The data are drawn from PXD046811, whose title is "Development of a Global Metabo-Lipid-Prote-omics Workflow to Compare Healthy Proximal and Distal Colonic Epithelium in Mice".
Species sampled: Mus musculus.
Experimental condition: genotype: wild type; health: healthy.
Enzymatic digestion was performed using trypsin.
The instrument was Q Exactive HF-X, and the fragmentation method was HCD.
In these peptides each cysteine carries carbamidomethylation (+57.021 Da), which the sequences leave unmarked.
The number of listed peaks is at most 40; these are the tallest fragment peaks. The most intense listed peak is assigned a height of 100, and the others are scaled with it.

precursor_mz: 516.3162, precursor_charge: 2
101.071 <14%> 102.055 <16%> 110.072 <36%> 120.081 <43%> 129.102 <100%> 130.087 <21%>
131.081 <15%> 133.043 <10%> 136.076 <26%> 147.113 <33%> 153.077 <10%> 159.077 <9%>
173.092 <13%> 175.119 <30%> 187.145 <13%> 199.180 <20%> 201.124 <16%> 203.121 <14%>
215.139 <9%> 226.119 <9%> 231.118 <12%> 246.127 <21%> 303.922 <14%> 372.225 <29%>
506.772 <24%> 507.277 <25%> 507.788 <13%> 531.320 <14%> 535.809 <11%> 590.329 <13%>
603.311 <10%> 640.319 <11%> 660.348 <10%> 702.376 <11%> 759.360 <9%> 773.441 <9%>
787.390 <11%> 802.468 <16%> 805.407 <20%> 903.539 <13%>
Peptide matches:
1) KTLVAFPQK (99%)
Error: +0.3 ppm; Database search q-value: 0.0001; From protein: NADH dehydrogenase (Ubiquinone) flavoprotein 3 (Ndufv3, Q91WP8); Residues: 119-127; Taxon: Mus musculus; Measured neutral mass: 1030.618 Da
Peak annotations: immonium Q = 101.071, immonium F = 120.081, y1-18 = 129.102, y1-17 = 130.087, y1 = 147.113, y3 = 372.225, y5 = 590.329, y8 = 903.539